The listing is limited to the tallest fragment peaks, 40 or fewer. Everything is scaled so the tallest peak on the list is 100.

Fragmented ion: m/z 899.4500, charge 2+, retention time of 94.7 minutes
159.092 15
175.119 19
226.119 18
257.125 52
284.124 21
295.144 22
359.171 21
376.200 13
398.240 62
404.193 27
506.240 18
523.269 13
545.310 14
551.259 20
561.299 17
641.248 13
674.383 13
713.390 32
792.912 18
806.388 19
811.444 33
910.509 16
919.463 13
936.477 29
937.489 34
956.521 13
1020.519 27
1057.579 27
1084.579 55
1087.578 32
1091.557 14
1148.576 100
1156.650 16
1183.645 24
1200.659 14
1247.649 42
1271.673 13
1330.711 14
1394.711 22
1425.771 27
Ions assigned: 398.24 y(4), 561.30 y(5) +Y, 806.39 y(7) +NM, 919.46 y(8) +L, 1020.52 y(9) +T, 1091.56 y(10) +A, 1148.58 y(11) +G, 1247.65 y(12) +V, 1394.71 y(13) +F, 257.13 b(3) +AGQ, 404.19 b(4) +F, 551.26 b(5) +F, 376.20 a(4), 523.27 a(5), 295.14 int. FF
Assignment: AGQFFVGATLNMYPGPK [probable]
Molecular formula: C84H124N20O22S
Calculated monoisotopic mass: 1796.8920 Da
Mass error: -3.6 ppm
Bonds covered: 10 of 16

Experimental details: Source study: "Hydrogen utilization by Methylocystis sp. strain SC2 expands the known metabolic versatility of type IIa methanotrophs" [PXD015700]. Origin (species): Methylocystis hydrogenophila. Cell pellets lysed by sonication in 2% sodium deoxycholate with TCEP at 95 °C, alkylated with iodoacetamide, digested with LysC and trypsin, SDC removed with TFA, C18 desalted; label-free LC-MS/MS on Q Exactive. Sample conditions: strain: SC2; material: cells. The proteins were cleaved with trypsin. Measured on Q Exactive.